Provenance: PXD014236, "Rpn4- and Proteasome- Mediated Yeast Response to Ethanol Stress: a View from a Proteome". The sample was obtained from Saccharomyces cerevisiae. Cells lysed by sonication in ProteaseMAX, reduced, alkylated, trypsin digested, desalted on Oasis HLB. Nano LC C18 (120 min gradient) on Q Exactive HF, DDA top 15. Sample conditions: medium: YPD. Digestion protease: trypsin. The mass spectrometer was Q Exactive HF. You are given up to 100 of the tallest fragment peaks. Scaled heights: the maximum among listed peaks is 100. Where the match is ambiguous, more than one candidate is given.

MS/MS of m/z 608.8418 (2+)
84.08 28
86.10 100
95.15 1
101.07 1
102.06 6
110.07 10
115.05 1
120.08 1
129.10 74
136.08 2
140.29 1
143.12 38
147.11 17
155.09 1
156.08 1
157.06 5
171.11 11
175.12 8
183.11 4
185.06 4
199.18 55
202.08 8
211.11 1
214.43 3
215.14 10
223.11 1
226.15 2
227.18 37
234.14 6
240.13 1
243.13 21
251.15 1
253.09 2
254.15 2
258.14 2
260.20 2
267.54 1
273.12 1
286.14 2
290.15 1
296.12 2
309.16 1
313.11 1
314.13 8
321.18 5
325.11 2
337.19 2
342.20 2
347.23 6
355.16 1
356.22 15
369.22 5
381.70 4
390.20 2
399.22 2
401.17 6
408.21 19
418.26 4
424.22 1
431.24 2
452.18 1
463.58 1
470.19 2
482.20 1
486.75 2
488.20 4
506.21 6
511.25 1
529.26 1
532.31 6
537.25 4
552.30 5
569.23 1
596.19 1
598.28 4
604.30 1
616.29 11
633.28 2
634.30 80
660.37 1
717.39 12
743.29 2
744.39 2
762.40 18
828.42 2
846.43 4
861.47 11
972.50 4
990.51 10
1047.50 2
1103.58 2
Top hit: ILEVKPESSSK
Confidence in the match: 0.99
Precursor error: -1.7 ppm; Protein match: Ubiquitin fusion degradation protein 1 (UFD1, P53044); Neutral mass: 1215.669 Da; Order taken from the database: none
Annotation: 84.08 [immonium K-NH3] | 86.10 [immonium L/I] | 102.06 [immonium E] | 129.10 [y1-H2O] | 147.11 [y1] | 199.18 [a2] | 215.14 [int LE-CO] | 226.15 [int KP] | 227.18 [b2] | 234.14 [y2] | 243.13 [int LE] | 296.12 [int PES-H2O] | 314.13 [int PES] | 321.18 [y3] | 342.20 [int LEV] | 356.22 [b3] | 381.70 [y7²⁺] | 390.20 [y4-H2O] | 401.17 [int PESS] | 408.21 [y4] | 431.24 [y8²⁺] | 486.75 [y9-H2O²⁺] | 488.20 [int PESSS] | 537.25 [y5] | 552.30 [y10²⁺] | 616.29 [y6-H2O] | 634.30 [y6] | 744.39 [y7-H2O] | 762.40 [y7] | 861.47 [y8] | 972.50 [y9-H2O] | 990.51 [y9] | 1103.58 [y10]